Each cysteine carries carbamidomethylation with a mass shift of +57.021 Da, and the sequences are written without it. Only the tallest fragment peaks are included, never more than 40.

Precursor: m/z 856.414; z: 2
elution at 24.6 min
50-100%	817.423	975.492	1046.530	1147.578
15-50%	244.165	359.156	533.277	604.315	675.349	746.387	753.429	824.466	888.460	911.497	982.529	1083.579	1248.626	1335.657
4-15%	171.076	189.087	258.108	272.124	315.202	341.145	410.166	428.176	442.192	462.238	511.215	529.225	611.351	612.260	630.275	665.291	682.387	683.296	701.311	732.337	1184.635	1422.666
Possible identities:
1. TSTSSTTASAAAAAAM(+15.99)APK, 99%
Calculated monoisotopic mass: 1710.8094 Da; Matched intensity: 82%; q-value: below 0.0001; Protein match: Protein kinase C-like (SMACR_04666, A0A8S8ZTD4); Organism: Sordaria macrospora; Measured neutral mass: 1710.813 Da; Order not fixed by the main ion series: T1-S2, T3-S4, P18-K19
What each peak is: 975.492 y11, 1046.530 y12, 1147.578 y13, 817.423 y9, 888.460 y10, 911.497 y11-CH4SO, 746.387 y8, 1248.626 y14, 675.349 y7, 982.529 y12-CH4SO, 1083.579 y13-CH4SO, 359.156 b4-H2O, 1335.657 y15, 604.315 y6, 753.429 y9-CH4SO, 824.466 y10-CH4SO, 533.277 y5, 244.165 y2, 171.076 b2-H2O, 272.124 b3-H2O, 682.387 y8-CH4SO, 189.087 b2, 315.202 y3, 462.238 y4, 611.351 y7-CH4SO

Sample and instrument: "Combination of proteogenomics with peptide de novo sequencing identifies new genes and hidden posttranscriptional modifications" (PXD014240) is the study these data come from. The sample was taken from Sordaria macrospora. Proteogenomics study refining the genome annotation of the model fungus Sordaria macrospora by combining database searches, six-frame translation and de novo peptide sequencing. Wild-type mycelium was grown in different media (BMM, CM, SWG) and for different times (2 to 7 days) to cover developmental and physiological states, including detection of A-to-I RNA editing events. The sample: strain: R19027 (wild type); genotype: wild type; genome: PRJNA391581; material: mycelium; time: 7 days; medium: BMM liquid medium; method: trypsin digestion, pH 8. For digestion, trypsin was used.